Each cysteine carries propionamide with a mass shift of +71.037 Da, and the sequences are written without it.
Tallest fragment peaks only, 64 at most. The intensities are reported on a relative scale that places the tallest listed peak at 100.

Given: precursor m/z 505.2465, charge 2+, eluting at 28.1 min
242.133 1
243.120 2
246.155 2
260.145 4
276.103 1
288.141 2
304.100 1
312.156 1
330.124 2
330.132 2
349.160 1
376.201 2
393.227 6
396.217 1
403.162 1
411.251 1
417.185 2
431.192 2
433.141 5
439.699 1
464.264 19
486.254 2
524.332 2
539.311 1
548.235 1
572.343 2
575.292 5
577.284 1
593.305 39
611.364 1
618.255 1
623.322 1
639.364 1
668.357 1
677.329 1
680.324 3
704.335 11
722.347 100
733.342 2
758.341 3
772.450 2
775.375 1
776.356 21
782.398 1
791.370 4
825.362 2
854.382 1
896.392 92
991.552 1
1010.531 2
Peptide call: ICEEAFAR (very strong)
Mods: only the fixed ones
Formula: C43H68N12O14S
Calculated monoisotopic mass: 1008.4699 Da
Bond coverage: 6 of 7
Protein match: 2-oxoglutarate dehydrogenase complex component E1 (OGDH, Q02218)
Taxon: Homo sapiens
Neutral mass: 1008.478 Da
Residues the ladder does not order: A7-R8
Peaks accounted for: y6 (722.347); y7 (896.392); y5 (593.305); y4 (464.264); y6-H2O (704.335); y3 (393.227); y5-H2O (575.292); int CEE (433.141); a2 (260.145); y3-NH3 (376.201); b3 (417.185); b2 (288.141); y2 (246.155); int EEA (330.132); y7-H2O^2 (439.699)

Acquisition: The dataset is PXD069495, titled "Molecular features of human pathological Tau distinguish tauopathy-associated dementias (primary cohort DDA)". Species sampled: Homo sapiens. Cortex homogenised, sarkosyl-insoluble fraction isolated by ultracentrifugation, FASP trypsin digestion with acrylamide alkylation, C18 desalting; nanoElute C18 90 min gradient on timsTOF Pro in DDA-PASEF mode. Sample conditions: material: cerebral cortex; clinical group: chronic traumatic encephalopathy; extract: sarkosyl-insoluble fraction. The protease used was trypsin. The spectra were recorded on timsTOF Pro.